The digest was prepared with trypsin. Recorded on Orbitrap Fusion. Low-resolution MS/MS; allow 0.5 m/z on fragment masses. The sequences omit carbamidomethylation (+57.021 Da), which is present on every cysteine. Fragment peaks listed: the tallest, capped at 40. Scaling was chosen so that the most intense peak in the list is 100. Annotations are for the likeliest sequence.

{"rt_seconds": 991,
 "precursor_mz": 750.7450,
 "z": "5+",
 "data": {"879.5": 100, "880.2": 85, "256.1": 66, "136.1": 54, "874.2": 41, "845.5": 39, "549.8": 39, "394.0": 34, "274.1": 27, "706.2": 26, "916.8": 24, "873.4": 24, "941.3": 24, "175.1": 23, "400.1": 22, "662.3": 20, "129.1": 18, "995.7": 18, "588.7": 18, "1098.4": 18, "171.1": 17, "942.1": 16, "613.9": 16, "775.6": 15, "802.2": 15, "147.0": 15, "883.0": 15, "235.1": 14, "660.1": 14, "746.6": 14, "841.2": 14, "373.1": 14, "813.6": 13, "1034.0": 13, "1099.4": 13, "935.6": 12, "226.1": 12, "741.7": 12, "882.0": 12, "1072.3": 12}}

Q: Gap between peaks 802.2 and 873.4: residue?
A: Gap of 71.2 observed, consistent with residue mass 71.0 for alanine (A).

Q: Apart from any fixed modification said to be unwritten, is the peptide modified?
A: No, there is none to report.

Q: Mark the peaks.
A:
175.1 y1 +R
400.1 y3 +PQ
802.2 y6 +HQH
873.4 y7 +A
1098.4 y9 +PQ
549.8 y9(2+)
613.9 y10(2+) +Q
662.3 y11(2+) +P
775.6 y19(3+)
879.5 y22(3+) +PTN
941.3 y24(3+) +GQ
995.7 y25(3+) +Y
1034.0 y26(3+) +D
274.1 b3 +SSV
373.1 b4 +V
256.1 b3-H2O
147.0 a2
813.6 y20(3+) or y14(2+)
136.1 immonium Y
1099.4 y9 iso1

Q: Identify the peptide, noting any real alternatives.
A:
#1 SSVVYDDYGQPTNHFYLHESSPQPQAHQHPQR (confidence 99%)

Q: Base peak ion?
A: The annotation at m/z 879.5 is y22(3+), which stands for the last 22 residues (PTNHFYLHESSPQPQAHQHPQR), charge 3+.

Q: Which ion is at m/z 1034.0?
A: That's y26(3+) at m/z 1034.0, in other words the last 26 residues (DYGQPTNHFYLHESSPQPQAHQHPQR), charge 3+.

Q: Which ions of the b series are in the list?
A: b3 and b4.

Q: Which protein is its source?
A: Patronin (Patronin, A1ZAU8, Drosophila melanogaster), residues 810 to 841; number of other genes with the same peptide: 1.